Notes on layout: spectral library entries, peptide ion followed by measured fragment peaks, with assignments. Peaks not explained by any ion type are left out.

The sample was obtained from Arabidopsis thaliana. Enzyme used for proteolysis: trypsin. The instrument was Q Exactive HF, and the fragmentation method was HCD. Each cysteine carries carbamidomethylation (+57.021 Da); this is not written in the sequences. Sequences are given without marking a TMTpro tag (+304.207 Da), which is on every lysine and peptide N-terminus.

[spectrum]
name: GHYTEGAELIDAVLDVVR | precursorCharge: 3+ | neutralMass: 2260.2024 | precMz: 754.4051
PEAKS
(102.056,12) (immonium E)
(110.072,12) (immonium H)
(136.076,72) (immonium Y)
(175.119,39) (y1)
(187.072,6) (internal EG)
(229.119,7) (internal ID)
(250.152,19) (b2^2)
(258.108,6) (internal EGA)
(286.140,8) (internal DAV)
(288.119,11) (internal TEG)
(300.155,7) (internal IDA)
(305.214,9) (intact tag)
(328.186,9) (internal VLD)
(331.683,16) (b3^2)
(362.236,16) (b1)
(373.201,25) (b4-H2O^2)
(373.256,38) (y3)
(382.207,35) (b4^2)
(399.223,7) (internal IDAV)
(437.722,14) (b5-H2O^2)
(446.728,21) (b5^2)
(466.234,19) (b6-H2O^2)
(471.299,15) (a2)
(475.239,100) (b6^2)
(488.282,10) (y4)
(499.295,76) (b2)
(501.752,10) (b7-H2O^2)
(510.757,46) (b7^2)
(566.274,12) (b8-H2O^2)
(575.279,54) (b8^2)
(601.367,16) (y5)
(631.822,8) (b9^2)
(634.366,11) (a3)
(662.358,25) (b3)
(700.434,16) (y6)
(763.406,8) (b4)
(771.472,56) (y7)
(886.499,65) (y8)
(999.582,40) (y9)
(1020.507,7) (b7)
(1112.667,20) (y10)
(1369.770,10) (y13)
Est. probability: 0.99

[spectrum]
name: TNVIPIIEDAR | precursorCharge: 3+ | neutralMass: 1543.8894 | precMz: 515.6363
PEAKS
(102.055,3) (immonium E)
(112.087,3) (immonium R-NH3)
(157.108,1) (y1-H2O)
(158.092,7) (y1-NH3)
(175.119,19) (y1)
(183.149,32) (internal IP-CO)
(199.180,1) (internal II-CO)
(211.144,21) (internal IP)
(227.176,1) (internal II)
(229.129,5) (y2-NH3)
(243.134,2) (internal IE)
(246.156,63) (y2)
(305.214,5) (intact tag)
(324.228,4) (internal IPI)
(344.155,3) (y3-NH3)
(358.160,3) (internal IED)
(361.182,7) (y3)
(406.261,12) (b1)
(407.225,1) (y7^2)
(453.268,2) (internal PIIE)
(473.196,2) (y4-NH3)
(490.225,5) (y4)
(492.310,8) (a2)
(502.293,6) (b2-H2O)
(520.304,100) (b2)
(568.300,3) (internal PIIED)
(586.282,2) (y5-NH3)
(591.377,40) (a3)
(603.308,22) (y5)
(619.372,76) (b3)
(716.392,11) (y6)
(796.422,4) (y7-NH3)
(813.444,80) (y7)
Est. probability: 0.99

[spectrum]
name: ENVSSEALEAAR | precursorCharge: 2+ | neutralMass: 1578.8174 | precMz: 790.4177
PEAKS
(158.093,34) (y1-NH3)
(175.119,100) (y1)
(305.214,24) (intact tag)
(317.193,75) (y3)
(434.257,71) (b1)
(630.360,46) (y6)
(933.474,69) (y9)
(1021.527,45) (b7)
(1146.596,73) (y11)
(1405.712,42) (b11)
(1406.708,43) (b11 M+1)
Est. probability: 0.99